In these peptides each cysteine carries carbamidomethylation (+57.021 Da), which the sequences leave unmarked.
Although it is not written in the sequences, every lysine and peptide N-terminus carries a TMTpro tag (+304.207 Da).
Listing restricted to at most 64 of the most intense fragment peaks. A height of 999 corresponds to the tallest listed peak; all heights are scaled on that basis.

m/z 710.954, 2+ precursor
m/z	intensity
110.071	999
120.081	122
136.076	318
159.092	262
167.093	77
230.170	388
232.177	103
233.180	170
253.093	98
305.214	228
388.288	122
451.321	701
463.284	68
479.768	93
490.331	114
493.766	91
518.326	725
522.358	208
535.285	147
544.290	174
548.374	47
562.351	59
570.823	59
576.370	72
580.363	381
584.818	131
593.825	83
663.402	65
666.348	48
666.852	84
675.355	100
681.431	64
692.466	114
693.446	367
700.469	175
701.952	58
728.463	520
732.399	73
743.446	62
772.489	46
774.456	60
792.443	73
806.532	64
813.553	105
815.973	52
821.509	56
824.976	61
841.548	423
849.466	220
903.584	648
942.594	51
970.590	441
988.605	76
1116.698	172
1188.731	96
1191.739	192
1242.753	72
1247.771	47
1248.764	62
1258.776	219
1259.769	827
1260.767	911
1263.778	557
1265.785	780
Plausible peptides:
1. NVPLLEK [fairly confident, 95%]
Chemical formula: C53[13C]14H115N11[15N]4O17 | Monoisotopic mass: 1419.8946 Da | Explained intensity: 36% | Bonds covered: 5 of 6 | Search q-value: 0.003 | Taxon: Mus musculus
Fragment annotation: 305.214 -> intact tag, 451.321 -> y1, 490.331 -> a2, 518.326 -> b2, 562.351 -> y2-H2O, 580.363 -> y2, 693.446 -> y3, 700.469 -> a4, 701.952 -> prec-H2O^2, 728.463 -> b4, 806.532 -> y4, 813.553 -> a5, 841.548 -> b5, 903.584 -> y5, 942.594 -> a6, 970.590 -> b6

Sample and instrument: Material from Mus musculus was analysed. Recorded for this sample: extract: streptavidin-enriched biotinylated proteins; fraction: fraction 5. Enzyme used for proteolysis: trypsin. Ion dissociation was performed by HCD.